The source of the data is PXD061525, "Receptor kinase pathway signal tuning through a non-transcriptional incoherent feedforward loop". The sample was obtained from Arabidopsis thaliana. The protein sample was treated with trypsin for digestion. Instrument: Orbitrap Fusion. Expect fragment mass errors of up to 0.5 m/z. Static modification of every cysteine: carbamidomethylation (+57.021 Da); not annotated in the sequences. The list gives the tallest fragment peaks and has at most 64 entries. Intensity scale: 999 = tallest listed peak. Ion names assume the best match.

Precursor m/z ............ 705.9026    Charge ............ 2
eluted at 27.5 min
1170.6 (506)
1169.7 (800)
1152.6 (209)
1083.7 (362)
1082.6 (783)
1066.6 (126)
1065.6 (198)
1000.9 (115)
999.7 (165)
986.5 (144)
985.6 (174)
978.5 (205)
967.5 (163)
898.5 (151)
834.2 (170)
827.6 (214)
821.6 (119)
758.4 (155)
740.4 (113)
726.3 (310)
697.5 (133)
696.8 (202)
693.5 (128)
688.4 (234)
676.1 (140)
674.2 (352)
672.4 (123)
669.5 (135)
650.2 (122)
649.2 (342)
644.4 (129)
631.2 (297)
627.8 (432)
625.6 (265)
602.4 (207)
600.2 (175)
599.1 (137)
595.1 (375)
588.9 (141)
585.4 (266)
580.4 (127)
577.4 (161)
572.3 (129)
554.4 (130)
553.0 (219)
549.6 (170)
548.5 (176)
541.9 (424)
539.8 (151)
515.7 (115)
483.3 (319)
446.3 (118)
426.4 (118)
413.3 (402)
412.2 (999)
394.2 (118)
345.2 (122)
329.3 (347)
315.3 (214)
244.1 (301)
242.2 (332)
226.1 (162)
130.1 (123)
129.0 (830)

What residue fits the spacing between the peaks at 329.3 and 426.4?
Spacing 97.1 -> proline (P), residue mass 97.1.

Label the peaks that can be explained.
315.3	y3 +PAK
412.2	y4 +P
483.3	y5 +A
554.4	y6 +A
726.3	y8 +TA
827.6	y9 +T
898.5	y10 +A
985.6	y11 +S
1082.6	y12 +P
541.9	y12^2+
1169.7	y13 +S
585.4	y13^2+
242.2	b2 +IK
329.3	b3 +S
426.4	b4 +P
999.7	b11
967.5	y11-18
1065.6	y12-17
1152.6	y13-17
1066.6	y12-17 M+1
1083.7	y12 M+1
1170.6	y13 M+1

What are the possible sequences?
IKSPSATTAAAPPAK
Match confidence: 99%
Runners-up: none close

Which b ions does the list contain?
b2, b3, b4 and b11.

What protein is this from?
Probable transcription factor At1g61730 (At1g61730, Q9SYA9), residues 47 to 61 (shared; other genes: 4).